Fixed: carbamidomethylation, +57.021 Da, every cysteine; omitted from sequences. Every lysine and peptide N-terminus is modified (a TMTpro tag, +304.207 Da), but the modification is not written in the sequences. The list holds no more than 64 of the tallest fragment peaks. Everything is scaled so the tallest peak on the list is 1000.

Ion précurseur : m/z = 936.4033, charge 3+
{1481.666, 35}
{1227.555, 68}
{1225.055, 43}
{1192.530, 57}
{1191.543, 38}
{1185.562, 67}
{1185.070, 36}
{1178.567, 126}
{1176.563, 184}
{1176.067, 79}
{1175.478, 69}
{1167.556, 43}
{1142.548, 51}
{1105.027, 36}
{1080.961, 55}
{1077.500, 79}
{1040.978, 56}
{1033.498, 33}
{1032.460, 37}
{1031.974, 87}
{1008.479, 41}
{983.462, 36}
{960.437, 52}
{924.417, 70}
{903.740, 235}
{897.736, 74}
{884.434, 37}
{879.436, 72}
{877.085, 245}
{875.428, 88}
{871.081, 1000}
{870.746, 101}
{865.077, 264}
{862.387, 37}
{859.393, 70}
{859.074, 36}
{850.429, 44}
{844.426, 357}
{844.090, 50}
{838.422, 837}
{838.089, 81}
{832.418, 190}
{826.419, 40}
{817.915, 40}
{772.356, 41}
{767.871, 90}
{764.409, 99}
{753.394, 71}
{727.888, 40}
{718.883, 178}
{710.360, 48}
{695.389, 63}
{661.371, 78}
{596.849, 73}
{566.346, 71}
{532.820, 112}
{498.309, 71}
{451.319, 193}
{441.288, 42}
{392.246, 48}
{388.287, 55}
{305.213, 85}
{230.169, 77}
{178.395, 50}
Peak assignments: 451.319 -> y1 +K, 566.346 -> y2 +D, 695.389 -> y3 +E, 862.387 -> y4 +S[+79.9663], 392.246 -> b1 +S, 441.288 -> b3^2 +GK, 498.309 -> b4^2 +N, 710.360 -> b7^2 +S[+79.9663]QE, 767.871 -> b8^2 +D, 764.409 -> y4-H3PO4, 879.436 -> y5-H3PO4, 1008.479 -> y6-H3PO4, 1175.478 -> y7-H3PO4, 532.820 -> b5-H3PO4^2, 596.849 -> b6-H3PO4^2, 661.371 -> b7-H3PO4^2, 718.883 -> b8-H3PO4^2, 924.417 -> b11-H3PO4^2, 903.740 -> precursor-H3PO4^3, 305.213 -> intact tag
Proposed sequence: SGKNS[+79.9663]QEDS[+79.9663]EDS[+79.9663]EDK [very high, 99%]
Formula: C86[13C]21H177N22[15N]6O52P3 | Bonds covered: 9 of 14 | Protein: Nuclear ubiquitous casein and cyclin-dependent kinase substrate 1 (NUCKS1, Q9H1E3) | Protein positions: 50-64 | Organism: Homo sapiens | Neutral mass: 2806.188 Da

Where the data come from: The sample under study is from Homo sapiens. Conditions of this sample: extract: phosphopeptide enrichment (Fe-NTA). Proteins were cut into peptides with trypsin. Fragmentation: HCD; instrument: Orbitrap Fusion Lumos.